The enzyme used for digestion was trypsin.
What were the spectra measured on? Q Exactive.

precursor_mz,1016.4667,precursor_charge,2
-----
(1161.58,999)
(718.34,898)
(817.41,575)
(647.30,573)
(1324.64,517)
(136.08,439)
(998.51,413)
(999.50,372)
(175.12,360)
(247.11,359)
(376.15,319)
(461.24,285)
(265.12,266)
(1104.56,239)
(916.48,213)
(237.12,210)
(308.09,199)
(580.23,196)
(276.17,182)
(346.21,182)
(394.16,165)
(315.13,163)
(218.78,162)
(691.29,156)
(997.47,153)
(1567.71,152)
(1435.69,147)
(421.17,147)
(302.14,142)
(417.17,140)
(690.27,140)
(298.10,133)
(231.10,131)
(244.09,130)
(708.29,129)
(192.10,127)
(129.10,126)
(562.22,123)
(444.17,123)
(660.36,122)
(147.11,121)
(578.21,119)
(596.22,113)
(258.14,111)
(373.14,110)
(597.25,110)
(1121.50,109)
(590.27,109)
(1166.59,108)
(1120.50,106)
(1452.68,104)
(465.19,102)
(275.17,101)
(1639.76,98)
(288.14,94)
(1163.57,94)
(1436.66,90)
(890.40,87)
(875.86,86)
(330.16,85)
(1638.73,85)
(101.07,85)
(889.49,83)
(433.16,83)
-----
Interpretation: YTEADQYGSTVVAGEDAQK
Conf.: 0.99
Error: +5.9 ppm
Cleavages seen: 16 of 18
Observed mass: 2030.919 Da
Annotation: 1161.58 = y12, 718.34 = y7, 817.41 = y8, 647.30 = y6, 1324.64 = y13, 136.08 = imm. Y, 999.50 = y10-H2O, 247.11 = b2-H2O, 376.15 = b3-H2O, 461.24 = y4, 265.12 = b2, 1104.56 = y11, 916.48 = y9, 237.12 = a2, 580.23 = b5, 346.21 = y3, 394.16 = b3, 315.13 = internal ADQ, 1567.71 = y15, 1435.69 = y14-NH3, 302.14 = internal TEA, 417.17 = internal TEAD, 690.27 = b6-H2O, 231.10 = internal TE, 244.09 = internal DQ, 708.29 = b6, 129.10 = y1-H2O, 562.22 = b5-H2O, 444.17 = internal EADQ, 147.11 = y1, 258.14 = y2-NH3, 373.14 = internal AGED, 590.27 = y5, 1452.68 = y14, 465.19 = b4, 275.17 = y2, 1638.73 = y16, 101.07 = imm. Q